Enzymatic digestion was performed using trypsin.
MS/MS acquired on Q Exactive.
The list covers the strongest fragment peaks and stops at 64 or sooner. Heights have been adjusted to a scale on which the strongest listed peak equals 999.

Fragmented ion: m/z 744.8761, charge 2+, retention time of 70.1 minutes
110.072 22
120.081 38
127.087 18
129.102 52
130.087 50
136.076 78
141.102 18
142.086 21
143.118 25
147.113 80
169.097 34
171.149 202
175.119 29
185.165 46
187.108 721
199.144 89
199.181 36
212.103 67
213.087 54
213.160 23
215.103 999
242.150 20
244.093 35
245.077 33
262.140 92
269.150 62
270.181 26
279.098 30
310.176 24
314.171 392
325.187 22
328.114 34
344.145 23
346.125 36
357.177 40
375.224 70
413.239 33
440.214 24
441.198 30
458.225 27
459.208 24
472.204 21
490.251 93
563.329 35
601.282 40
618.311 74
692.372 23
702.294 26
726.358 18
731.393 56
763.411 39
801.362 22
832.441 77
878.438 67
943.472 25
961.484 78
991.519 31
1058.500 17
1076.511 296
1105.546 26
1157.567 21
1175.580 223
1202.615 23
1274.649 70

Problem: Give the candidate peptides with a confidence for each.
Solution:
1. DVVVDETLQDIDK, 0.99

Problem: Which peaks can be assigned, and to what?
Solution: y1 +K = 147.113; y2 +D = 262.140; y3 +I = 375.224; y4 +D = 490.251; y5 +Q = 618.311; y6 +L = 731.393; y7 +T = 832.441; y8 +E = 961.484; y9 +D = 1076.511; y10 +V = 1175.580; y11 +V = 1274.649; b2 +DV = 215.103; b3 +V = 314.171; b4 +V = 413.239; y1-H2O = 129.102; y1-NH3 = 130.087; y5-NH3 = 601.282; y8-H2O = 943.472; y9-H2O = 1058.500; y10-H2O = 1157.567; a2 = 187.108; int(VV-CO) = 171.149; int(VV) = 199.144; int(LQ) = 242.150; int(QD) = 244.093; int(DE) = 245.077; int(DET-H2O) = 328.114; int(VDE) = 344.145; int(DET) = 346.125; int(LQD) = 357.177; int(TLQD) = 458.225; int(DETL) = 459.208; int(QDID) = 472.204